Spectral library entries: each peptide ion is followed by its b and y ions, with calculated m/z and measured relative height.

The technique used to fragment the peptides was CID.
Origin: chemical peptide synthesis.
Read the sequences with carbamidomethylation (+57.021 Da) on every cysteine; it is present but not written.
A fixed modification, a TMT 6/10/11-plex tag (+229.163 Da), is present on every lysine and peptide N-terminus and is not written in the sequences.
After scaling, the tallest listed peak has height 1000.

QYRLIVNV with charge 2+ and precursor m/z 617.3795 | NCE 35
232.129,"40" [y(2)]; 331.198,"30" [y(3)]; 358.229,"50" [b(1)]; 395.742,"50" [b(4)^2]; 438.769,"70" [y(7)^2];
444.282,"30" [y(4)]; 452.284,"120" [b(5)^2]; 501.819,"180" [b(6)^2]; 521.292,"20" [b(2)]; 558.840,"1000" [b(7)^2];
677.393,"20" [b(3)]; 713.467,"20" [y(6)]; 790.477,"20" [b(4)]; 876.530,"70" [y(7)]; 903.561,"70" [b(5)];
1002.630,"110" [b(6)]

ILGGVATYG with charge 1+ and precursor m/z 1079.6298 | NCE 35
343.254,"140" [b(1)]; 456.338,"230" [b(2)]; 513.360,"190" [b(3)]; 570.381,"460" [b(4)]; 669.450,"870" [b(5)];
737.383,"90" [y(8)]; 740.487,"860" [b(6)]; 841.534,"1000" [b(7)]; 1004.598,"530" [b(8)]

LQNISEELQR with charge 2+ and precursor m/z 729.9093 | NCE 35
303.178,"40" [y(2)]; 337.677,"10" [y(5)^2]; 343.254,"340" [b(1)]; 381.193,"50" [y(6)^2]; 416.262,"550" [y(3)];
471.313,"260" [b(2)]; 545.304,"560" [y(4)]; 558.786,"20" [y(9)^2]; 585.356,"460" [b(3)]; 674.347,"130" [y(5)];
698.440,"840" [b(4)]; 761.379,"490" [y(6)]; 785.472,"310" [b(5)]; 874.463,"280" [y(7)]; 914.514,"670" [b(6)];
988.506,"370" [y(8)]; 1043.557,"1000" [b(7)]; 1116.564,"520" [y(9)]; 1156.641,"350" [b(8)]; 1284.700,"340" [b(9)]

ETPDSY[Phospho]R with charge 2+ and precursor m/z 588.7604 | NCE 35
175.119,"80" [y(1)]; 359.213,"280" [b(1)]; 409.658,"10" [y(6)^2]; 418.149,"30" [y(2)]; 460.260,"290" [b(2)];
505.181,"1000" [y(3)]; 557.313,"340" [b(3)]; 620.208,"50" [y(4)]; 672.340,"950" [b(4)]; 717.260,"310" [y(5)];
759.372,"140" [b(5)]; 818.308,"170" [y(6)]; 1002.402,"120" [b(6)]

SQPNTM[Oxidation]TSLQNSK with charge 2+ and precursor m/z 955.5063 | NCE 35
445.261,"750" [b(2)]; 463.308,"500" [y(2)]; 577.351,"250" [y(3)]; 656.357,"250" [b(4)]; 705.409,"250" [y(4)];
905.525,"250" [y(6)]; 1006.573,"250" [y(7)]; 1465.752,"1000" [y(11)]

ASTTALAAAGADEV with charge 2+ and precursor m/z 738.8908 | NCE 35
247.129,"36" [y(2)]; 301.207,"36" [b(1)]; 362.156,"54" [y(3)]; 388.239,"18" [b(2)]; 433.193,"36" [y(4)];
489.287,"18" [b(3)]; 490.214,"321" [y(5)]; 561.251,"536" [y(6)]; 590.335,"71" [b(4)]; 632.289,"446" [y(7)];
661.372,"179" [b(5)]; 703.326,"268" [y(8)]; 774.456,"286" [b(6)]; 816.410,"107" [y(9)]; 845.493,"643" [b(7)];
887.447,"54" [y(10)]; 916.530,"946" [b(8)]; 987.567,"1000" [b(9)]; 988.495,"393" [y(11)]; 1044.589,"107" [b(10)];
1115.626,"196" [b(11)]; 1176.574,"18" [y(13)]; 1230.653,"89" [b(12)]

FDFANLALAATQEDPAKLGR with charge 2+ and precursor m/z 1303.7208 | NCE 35
492.266,"60" [b(2)]; 639.334,"40" [b(3)]; 702.482,"10" [y(4)]; 710.371,"30" [b(4)]; 824.414,"70" [b(5)];
870.572,"1000" [y(6)]; 937.498,"100" [b(6)]; 985.599,"50" [y(7)]; 1008.535,"150" [b(7)]; 1058.092,"120" [y(18)^2];
1114.642,"30" [y(8)]; 1115.605,"20" [y(19)^2]; 1121.619,"160" [b(8)]; 1131.612,"20" [b(17)^2]; 1192.656,"130" [b(9)];
1216.665,"20" [b(19)^2]; 1242.700,"30" [y(9)]; 1263.693,"100" [b(10)]; 1343.748,"70" [y(10)]; 1364.741,"30" [b(11)];
1414.785,"110" [y(11)]; 1485.822,"120" [y(12)]; 1492.800,"20" [b(12)]; 1598.906,"90" [y(13)]; 1621.842,"50" [b(13)];
1669.943,"100" [y(14)]; 1736.869,"650" [b(14)]; 1783.027,"30" [y(15)]; 1897.070,"30" [y(16)]; 1968.108,"20" [y(17)]

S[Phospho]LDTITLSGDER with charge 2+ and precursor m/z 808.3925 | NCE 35
304.162,"490" [y(2)]; 397.169,"100" [b(1)]; 419.188,"10" [y(3)]; 445.733,"20" [y(8)^2]; 476.210,"40" [y(4)];
496.256,"10" [y(9)^2]; 510.253,"20" [b(2)]; 563.242,"150" [y(5)]; 610.312,"50" [y(11)^2]; 625.280,"260" [b(3)];
676.326,"120" [y(6)]; 726.327,"50" [b(4)]; 777.374,"1000" [y(7)]; 839.411,"40" [b(5)]; 890.458,"100" [y(8)];
940.459,"30" [b(6)]; 991.505,"490" [y(9)]; 1053.543,"50" [b(7)]; 1106.532,"130" [y(10)]; 1140.575,"50" [b(8)];
1197.597,"30" [b(9)]; 1219.616,"180" [y(11)]; 1312.624,"310" [b(10)]; 1441.666,"70" [b(11)]

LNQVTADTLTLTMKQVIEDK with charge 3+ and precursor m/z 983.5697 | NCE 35
343.254,"200" [b(1)]; 376.276,"290" [y(1)]; 457.297,"70" [b(2)]; 491.303,"90" [y(2)]; 585.356,"1000" [b(3)];
620.345,"100" [y(3)]; 659.411,"50" [y(7)^2]; 684.424,"140" [b(4)]; 724.931,"70" [y(8)^2]; 733.429,"160" [y(4)];
775.455,"100" [y(9)^2]; 785.472,"100" [b(5)]; 831.997,"50" [y(10)^2]; 832.498,"150" [y(5)]; 856.509,"60" [b(6)];
882.521,"90" [y(11)^2]; 939.063,"80" [y(12)^2]; 960.556,"90" [y(6)]; 971.536,"170" [b(7)]; 989.587,"90" [y(13)^2];
995.076,"100" [b(14)^2]; 1047.100,"50" [y(14)^2]; 1059.106,"270" [b(15)^2]; 1072.584,"80" [b(8)]; 1082.619,"40" [y(15)^2];
1108.640,"270" [b(16)^2]; 1133.142,"220" [y(16)^2]; 1165.182,"160" [b(17)^2]; 1182.677,"110" [y(17)^2]; 1185.668,"60" [b(9)];
1229.703,"160" [b(18)^2]; 1246.706,"50" [y(18)^2]; 1287.217,"710" [b(19)^2]; 1303.727,"180" [y(19)^2]; 1317.814,"70" [y(7)];
1399.799,"30" [b(11)]; 1448.855,"40" [y(8)]; 1500.847,"20" [b(12)]; 1549.902,"50" [y(9)]; 1662.986,"10" [y(10)];
1764.034,"20" [y(11)]